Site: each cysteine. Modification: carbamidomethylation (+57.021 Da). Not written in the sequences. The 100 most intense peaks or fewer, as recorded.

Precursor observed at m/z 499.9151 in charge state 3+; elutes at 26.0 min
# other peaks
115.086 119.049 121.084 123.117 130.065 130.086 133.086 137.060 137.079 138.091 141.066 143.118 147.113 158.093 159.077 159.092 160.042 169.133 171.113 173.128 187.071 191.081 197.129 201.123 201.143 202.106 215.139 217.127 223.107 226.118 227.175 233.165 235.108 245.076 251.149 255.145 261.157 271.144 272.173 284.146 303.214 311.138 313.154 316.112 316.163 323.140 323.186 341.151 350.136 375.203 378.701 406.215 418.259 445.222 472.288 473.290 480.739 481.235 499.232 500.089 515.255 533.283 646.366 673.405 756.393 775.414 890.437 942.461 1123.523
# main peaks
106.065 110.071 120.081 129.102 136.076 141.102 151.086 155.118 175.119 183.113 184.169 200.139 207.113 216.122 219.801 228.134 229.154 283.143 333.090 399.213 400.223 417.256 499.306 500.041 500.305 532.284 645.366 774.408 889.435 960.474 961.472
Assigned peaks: 120.081 imm F, 121.084 imm F iso1, 136.076 imm Y, 137.079 imm Y iso1, 158.093 y(1)-NH3, 159.077 int(AD-CO), 175.119 y(1), 187.071 int(AD), 200.139 a(2), 201.143 a(2) iso1, 207.113 int(YA-CO), 228.134 b(2), 233.165 int(LF-CO), 235.108 int(YA), 245.076 int(DE), 261.157 int(LF), 283.143 int(FY-CO), 284.146 int(FY-CO) iso1, 303.214 y(2), 311.138 int(FY), 316.112 int(ADE), 323.186 y(5)++, 350.136 int(YAD), 375.203 b(3), 378.701 y(6)-H2O++, 417.256 y(3), 418.259 y(3) iso1, 445.222 y(7)++, 480.739 y(8)++, 515.255 y(4)-NH3, 532.284 y(4), 533.283 y(4) iso1, 645.366 y(5), 646.366 y(5) iso1, 756.393 y(6)-H2O, 774.408 y(6), 775.414 y(6) iso1, 889.435 y(7), 890.437 y(7) iso1, 942.461 y(8)-H2O, 960.474 y(8), 961.472 y(8) iso1, 1123.523 y(9)
Possible peptides:
  NLFYADELDNKR 99%
Calculated mass: 1496.7260 Da | Error: -1.7 ppm | Intensity explained: 54% | Cleavages seen: 10 of 11 | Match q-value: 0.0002 | From protein: Ubiquitin carboxyl-terminal hydrolase 2, putative (PF3D7_0516700, Q8I3U1) | Protein's organism: Plasmodium falciparum | Precursor neutral mass: 1496.723 Da

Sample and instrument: organism=Plasmodium falciparum 3D7. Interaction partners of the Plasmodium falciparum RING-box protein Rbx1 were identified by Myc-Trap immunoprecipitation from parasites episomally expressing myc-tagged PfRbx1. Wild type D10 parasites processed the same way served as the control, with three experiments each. The sample: genotype: episomal PfRbx1-myc expression; treatment: Myc-Trap immunoprecipitation; extract: anti-Myc immunoprecipitate eluate. Digestion of the proteins employed trypsin. Instrument: Q Exactive HF; fragmentation: HCD.